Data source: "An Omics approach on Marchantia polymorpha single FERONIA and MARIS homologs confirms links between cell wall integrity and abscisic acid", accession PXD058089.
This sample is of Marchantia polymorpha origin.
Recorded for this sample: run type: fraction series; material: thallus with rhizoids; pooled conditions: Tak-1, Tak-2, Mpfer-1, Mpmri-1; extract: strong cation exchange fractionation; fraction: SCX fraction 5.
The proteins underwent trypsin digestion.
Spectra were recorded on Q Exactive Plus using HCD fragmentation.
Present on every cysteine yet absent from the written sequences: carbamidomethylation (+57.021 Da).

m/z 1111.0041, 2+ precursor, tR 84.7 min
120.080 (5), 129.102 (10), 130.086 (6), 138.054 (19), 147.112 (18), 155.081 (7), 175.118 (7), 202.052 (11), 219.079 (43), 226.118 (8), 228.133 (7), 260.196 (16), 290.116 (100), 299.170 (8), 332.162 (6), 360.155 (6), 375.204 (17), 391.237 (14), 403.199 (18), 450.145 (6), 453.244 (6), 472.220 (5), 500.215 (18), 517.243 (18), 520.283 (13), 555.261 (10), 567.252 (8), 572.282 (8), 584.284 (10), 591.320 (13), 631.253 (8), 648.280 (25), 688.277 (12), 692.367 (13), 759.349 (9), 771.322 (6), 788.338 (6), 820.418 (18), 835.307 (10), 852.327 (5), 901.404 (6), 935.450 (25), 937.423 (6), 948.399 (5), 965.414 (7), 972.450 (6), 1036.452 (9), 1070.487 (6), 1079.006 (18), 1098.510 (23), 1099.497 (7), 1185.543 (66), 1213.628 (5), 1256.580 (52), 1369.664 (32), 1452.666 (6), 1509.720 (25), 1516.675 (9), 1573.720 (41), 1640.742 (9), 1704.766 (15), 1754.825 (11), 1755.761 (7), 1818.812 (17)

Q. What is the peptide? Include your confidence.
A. AM[Oxidation]ALNMGM[Oxidation]LASYDQTAEMLK
Chance of being right: 99%

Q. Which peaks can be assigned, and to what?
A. 129.10 [y1-H2O+], 130.09 [y1-NH3+], 147.11 [y1+], 155.08 [b2-CH4SO+], 219.08 [b2+], 226.12 [b3-CH4SO+], 228.13 [LN internal], 260.20 [y2+], 290.12 [b3+], 299.17 [ALN internal], 332.16 [M[Oxidation]AL internal], 375.20 [a4+], 391.24 [y3+], 403.20 [b4+], 450.15 [NMGM[Oxidation] internal], 453.24 [b5-CH4SO+], 500.22 [b5-NH3+], 517.24 [b5+], 520.28 [y4+], 584.28 [b6-CH4SO+], 591.32 [y5+], 631.25 [b6-NH3+], 648.28 [b6+], 688.28 [b7-NH3+], 692.37 [y6+], 788.34 [b8-CH4SO+], 820.42 [y7+], 835.31 [b8-NH3+], 852.33 [b8+], 901.40 [y16-NH3++], 935.45 [y8+], 937.42 [a9+], 948.40 [b9-NH3+], 965.41 [b9+], 1036.45 [b10+], 1079.01 [parent-CH4SO++], 1098.51 [y9+], 1185.54 [y10+], 1256.58 [y11+], 1369.66 [y12+], 1509.72 [y14-CH4SO+], 1516.68 [y13+], 1573.72 [y14+], 1704.77 [y15+], 1818.81 [y16+]

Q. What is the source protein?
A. Uncharacterized protein (AXG93_1615s1000, A0A176VUL2), residues 182 to 201.